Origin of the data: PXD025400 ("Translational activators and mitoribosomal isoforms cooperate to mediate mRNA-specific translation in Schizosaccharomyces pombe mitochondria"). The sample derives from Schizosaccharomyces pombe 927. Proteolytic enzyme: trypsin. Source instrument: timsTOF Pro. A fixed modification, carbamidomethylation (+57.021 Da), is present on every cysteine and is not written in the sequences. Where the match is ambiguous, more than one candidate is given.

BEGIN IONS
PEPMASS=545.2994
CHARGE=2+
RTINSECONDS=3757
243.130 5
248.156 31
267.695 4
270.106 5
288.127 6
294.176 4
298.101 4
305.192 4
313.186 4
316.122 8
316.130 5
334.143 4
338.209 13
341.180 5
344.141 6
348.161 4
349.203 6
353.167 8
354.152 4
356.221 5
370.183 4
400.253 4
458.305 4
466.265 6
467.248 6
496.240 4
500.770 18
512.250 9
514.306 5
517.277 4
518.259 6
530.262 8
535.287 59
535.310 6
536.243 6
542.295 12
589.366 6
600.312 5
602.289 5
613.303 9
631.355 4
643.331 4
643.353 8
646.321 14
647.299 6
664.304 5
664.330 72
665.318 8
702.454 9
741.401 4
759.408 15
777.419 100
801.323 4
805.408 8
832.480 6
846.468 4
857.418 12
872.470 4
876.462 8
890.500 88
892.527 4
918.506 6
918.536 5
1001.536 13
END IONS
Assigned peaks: y2 +TK = 248.156, y3 +T = 349.203, y4 +W = 535.287, y5 +E = 664.330, y6 +L = 777.419, y7 +I = 890.500, b3 +AQI = 313.186, b6 +LEW = 741.401, y4-H2O = 517.277, y4-NH3 = 518.259, y5-H2O = 646.321, y5-NH3 = 647.299, y6-H2O = 759.408, y8-NH3 = 1001.536, y8-H2O²⁺ = 500.770, internal EW = 316.130, internal ILE-H2O = 338.209, internal ILE = 356.221, internal LEWT = 530.262, internal ILEW = 542.295
First choice: AQILEWTTK, probability 0.99
Theoretical neutral mass: 1088.5866 Da; Share of listed intensity explained: 66%; From protein: tRNA-aminoacylation cofactor arc1 (SPAC30C2.04, Q9P6K7); Location: 106-114; Protein's organism: Schizosaccharomyces pombe; Precursor neutral mass: 1088.584 Da